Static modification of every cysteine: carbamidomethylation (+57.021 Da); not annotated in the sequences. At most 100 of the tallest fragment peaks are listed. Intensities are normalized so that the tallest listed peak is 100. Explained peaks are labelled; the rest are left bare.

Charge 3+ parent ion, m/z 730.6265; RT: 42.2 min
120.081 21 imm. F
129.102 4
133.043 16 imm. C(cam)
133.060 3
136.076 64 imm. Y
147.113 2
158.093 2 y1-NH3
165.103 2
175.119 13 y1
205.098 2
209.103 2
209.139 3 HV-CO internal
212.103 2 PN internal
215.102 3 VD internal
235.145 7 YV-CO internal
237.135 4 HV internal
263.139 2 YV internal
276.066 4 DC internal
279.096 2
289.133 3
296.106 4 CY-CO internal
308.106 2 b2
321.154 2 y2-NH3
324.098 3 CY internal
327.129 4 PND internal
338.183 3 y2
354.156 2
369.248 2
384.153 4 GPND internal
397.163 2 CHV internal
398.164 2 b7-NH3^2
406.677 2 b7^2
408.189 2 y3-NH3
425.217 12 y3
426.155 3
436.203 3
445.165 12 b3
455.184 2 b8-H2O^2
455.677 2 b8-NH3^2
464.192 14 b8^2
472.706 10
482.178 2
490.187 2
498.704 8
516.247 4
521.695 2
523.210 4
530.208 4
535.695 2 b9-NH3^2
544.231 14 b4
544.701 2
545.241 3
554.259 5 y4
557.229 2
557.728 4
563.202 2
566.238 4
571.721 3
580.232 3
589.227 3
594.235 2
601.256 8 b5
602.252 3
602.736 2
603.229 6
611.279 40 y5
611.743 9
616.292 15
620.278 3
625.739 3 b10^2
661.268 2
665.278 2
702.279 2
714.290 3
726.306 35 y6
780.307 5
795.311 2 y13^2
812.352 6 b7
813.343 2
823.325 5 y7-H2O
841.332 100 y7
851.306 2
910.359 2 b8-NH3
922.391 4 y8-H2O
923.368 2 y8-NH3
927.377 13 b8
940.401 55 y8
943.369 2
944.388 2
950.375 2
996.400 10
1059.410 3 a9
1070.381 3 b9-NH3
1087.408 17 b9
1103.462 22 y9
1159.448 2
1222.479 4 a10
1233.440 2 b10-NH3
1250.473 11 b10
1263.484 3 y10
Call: FCHVGPNDCYVDDGESYR
Probability correct: 99%
Other possibilities: none
Modified residues: only the fixed ones
Monoisotopic mass: 2188.8579 Da
Error: -0.1 ppm
Share of listed intensity explained: 77%
Cleavages seen: 15 of 17
Stretches of unproven order: F1-C2, P6-N7

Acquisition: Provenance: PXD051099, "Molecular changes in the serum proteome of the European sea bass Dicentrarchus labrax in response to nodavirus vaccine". Organism of origin: Dicentrarchus labrax. Conditions of this sample: material: blood serum. Peptides were generated by digestion with trypsin. Note that the instrument was Orbitrap Exploris 480.